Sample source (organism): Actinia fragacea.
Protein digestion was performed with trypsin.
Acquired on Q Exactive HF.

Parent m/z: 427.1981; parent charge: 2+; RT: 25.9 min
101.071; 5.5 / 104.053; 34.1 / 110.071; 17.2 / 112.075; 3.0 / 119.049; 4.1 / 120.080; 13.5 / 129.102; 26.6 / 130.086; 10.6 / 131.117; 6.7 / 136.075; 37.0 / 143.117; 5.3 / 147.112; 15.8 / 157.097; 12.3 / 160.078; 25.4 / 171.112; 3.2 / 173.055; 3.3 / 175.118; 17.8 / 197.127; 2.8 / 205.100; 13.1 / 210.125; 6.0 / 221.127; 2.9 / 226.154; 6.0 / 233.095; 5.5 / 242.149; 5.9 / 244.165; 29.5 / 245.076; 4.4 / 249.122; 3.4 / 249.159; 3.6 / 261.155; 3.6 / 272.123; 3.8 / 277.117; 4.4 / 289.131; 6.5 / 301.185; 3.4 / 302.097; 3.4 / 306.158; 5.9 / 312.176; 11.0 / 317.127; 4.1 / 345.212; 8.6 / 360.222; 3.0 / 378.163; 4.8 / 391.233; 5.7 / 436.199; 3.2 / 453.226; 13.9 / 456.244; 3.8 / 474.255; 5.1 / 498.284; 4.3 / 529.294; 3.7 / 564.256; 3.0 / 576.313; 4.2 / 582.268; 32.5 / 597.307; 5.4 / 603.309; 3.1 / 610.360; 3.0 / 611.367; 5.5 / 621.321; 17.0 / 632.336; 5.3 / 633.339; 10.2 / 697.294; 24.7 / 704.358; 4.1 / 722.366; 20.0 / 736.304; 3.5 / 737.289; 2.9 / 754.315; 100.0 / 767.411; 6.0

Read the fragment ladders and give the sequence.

A neutral mass of 852.382 Da follows from the precursor at m/z 427.1981 with charge 2+.

From the C-terminus, the y series, with water plus one proton (19.018) as its origin:
y1 175.118: +156.100 = R
y2 306.158: +131.040 = M
y3 453.226: +147.068 = F
y4 582.268: +129.042 = E
y5 697.294: +115.026 = D
y6 754.315: +57.021 = G
What remains between the final y ion and the whole peptide (MH+)? 99.07 = V

b ladder, starting at 1.007 for a proton, read from the N-terminus:
b 157.097: +156.090 = a mass that would fit R, or G + V
b 272.123: +115.026 = D

VGDEFMR is the matched peptide, and its calculated mass is 852.380 Da.

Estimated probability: 0.99
Peaks accounted for: 175.118 -> y1, 306.158 -> y2, 453.226 -> y3, 582.268 -> y4, 697.294 -> y5, 754.315 -> y6, 157.097 -> b2, 272.123 -> b3, 289.131 -> y2-NH3, 436.199 -> y3-NH3, 564.256 -> y4-H2O, 736.304 -> y6-H2O, 737.289 -> y6-NH3, 129.102 -> a2, 173.055 -> internal GD, 245.076 -> internal DE, 249.122 -> internal EF-CO, 277.117 -> internal EF, 302.097 -> internal GDE, 104.053 -> Imm-M, 120.080 -> Imm-F
Looks chimeric with: MTFETPK (2+, m/z 427.21): 147.112 -> y1, 233.095 -> b2, 244.165 -> y2, 345.212 -> y3, 474.255 -> y4, 621.321 -> y5, 722.366 -> y6